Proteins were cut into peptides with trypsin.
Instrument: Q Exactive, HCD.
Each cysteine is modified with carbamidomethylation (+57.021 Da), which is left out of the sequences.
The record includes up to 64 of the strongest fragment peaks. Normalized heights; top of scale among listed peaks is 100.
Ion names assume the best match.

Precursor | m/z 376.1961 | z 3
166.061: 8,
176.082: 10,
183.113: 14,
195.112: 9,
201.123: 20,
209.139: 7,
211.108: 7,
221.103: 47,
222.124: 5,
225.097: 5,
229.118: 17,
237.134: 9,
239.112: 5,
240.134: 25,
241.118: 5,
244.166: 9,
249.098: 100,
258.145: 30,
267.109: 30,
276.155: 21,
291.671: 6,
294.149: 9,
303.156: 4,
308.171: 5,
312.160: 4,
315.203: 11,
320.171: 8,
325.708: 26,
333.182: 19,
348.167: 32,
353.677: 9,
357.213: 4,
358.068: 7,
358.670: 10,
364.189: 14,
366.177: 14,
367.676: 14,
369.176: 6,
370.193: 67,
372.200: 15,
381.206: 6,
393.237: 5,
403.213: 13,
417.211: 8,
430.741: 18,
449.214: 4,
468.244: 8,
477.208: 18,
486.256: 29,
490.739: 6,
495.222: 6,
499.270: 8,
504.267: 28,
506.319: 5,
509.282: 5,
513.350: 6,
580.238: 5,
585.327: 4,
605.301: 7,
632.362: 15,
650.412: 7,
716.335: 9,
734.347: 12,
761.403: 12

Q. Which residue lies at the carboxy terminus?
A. K = lysine.

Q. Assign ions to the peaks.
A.
m/z 276.155: y2
m/z 504.267: y4
m/z 632.362: y5
m/z 761.403: y6
m/z 381.206: y6²⁺
m/z 430.741: y7²⁺
m/z 499.270: y8²⁺
m/z 333.182: y8³⁺
m/z 267.109: b2
m/z 366.177: b3
m/z 495.222: b4
m/z 312.160: b5²⁺
m/z 490.739: b8²⁺
m/z 258.145: y2-H2O
m/z 357.213: y3-H2O
m/z 486.256: y4-H2O
m/z 308.171: y5-NH3²⁺
m/z 372.200: y6-H2O²⁺
m/z 249.098: b2-H2O
m/z 348.167: b3-H2O
m/z 477.208: b4-H2O
m/z 605.301: b5-H2O
m/z 303.156: b5-H2O²⁺
m/z 734.347: b6-H2O
m/z 367.676: b6-H2O²⁺
m/z 417.211: b7-H2O²⁺
m/z 239.112: a2
m/z 370.193: precursor-H2O³⁺
m/z 201.123: int VE-CO
m/z 209.139: int HV-CO
m/z 211.108: int VE-H2O
m/z 229.118: int VE
m/z 237.134: int HV

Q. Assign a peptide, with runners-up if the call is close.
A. EHVEKEVEK [very high]